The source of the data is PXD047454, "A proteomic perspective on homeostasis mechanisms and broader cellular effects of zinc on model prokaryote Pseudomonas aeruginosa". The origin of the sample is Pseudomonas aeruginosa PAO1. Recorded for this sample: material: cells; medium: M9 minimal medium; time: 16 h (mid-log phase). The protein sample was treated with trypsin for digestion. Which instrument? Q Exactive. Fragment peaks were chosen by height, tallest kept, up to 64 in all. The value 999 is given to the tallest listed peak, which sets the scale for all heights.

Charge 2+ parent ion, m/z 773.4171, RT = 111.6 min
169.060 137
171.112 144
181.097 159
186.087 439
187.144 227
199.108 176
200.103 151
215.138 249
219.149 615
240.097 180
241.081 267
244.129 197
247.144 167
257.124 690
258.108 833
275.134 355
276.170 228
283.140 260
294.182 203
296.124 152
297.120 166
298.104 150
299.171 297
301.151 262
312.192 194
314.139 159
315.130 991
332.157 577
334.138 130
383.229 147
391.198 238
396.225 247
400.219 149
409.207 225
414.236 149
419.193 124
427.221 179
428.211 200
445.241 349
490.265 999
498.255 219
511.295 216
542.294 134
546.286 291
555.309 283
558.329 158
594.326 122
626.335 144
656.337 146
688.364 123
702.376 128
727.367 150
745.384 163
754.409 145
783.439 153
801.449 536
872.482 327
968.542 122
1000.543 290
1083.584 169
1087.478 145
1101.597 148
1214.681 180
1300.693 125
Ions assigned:
* 275.134 = y2
* 332.157 = y3
* 445.241 = y4
* 546.286 = y5
* 745.384 = y7
* 247.144 = b2
* 490.265 = b4
* 688.364 = b6
* 801.449 = b7
* 872.482 = b8
* 1000.543 = b9
* 1101.597 = b10
* 1214.681 = b11
* 257.124 = y2-H2O
* 258.108 = y2-NH3
* 315.130 = y3-NH3
* 428.211 = y4-NH3
* 656.337 = y6-H2O
* 727.367 = y7-H2O
* 783.439 = b7-H2O
* 1083.584 = b10-H2O
* 542.294 = b10-H2O^2+
* 219.149 = a2
* 171.112 = internal LG
* 181.097 = internal PT-H2O
* 186.087 = internal GQ
* 187.144 = internal TI-CO
* 199.108 = internal PT
* 200.103 = internal AQ
* 215.138 = internal TI
* 244.129 = internal KD
* 276.170 = internal FK
* 283.140 = internal AQT-H2O
* 294.182 = internal PTI-H2O
* 299.171 = internal LGQ
* 301.151 = internal AQT
* 312.192 = internal PTI
* 383.229 = internal PTIA
* 391.198 = internal FKD
* 400.219 = internal QTLG
* 414.236 = internal TIAQ
* 427.221 = internal DPTI
Proposed peptide: VFKDPTIAQTLGQQ
Assignment confidence: high
Modifications: none
Chemical formula: C69H112N18O22
Calculated monoisotopic mass: 1544.8199 Da
Precursor error: -0.1 ppm
Share of listed intensity explained: 77%
Backbone bonds with an ion: 9 of 13
Protein match: Lipoprotein (PA4639, Q9HVF2)
Species: Pseudomonas aeruginosa
Stretches of unproven order: V1-F2, K3-D4, P5-T6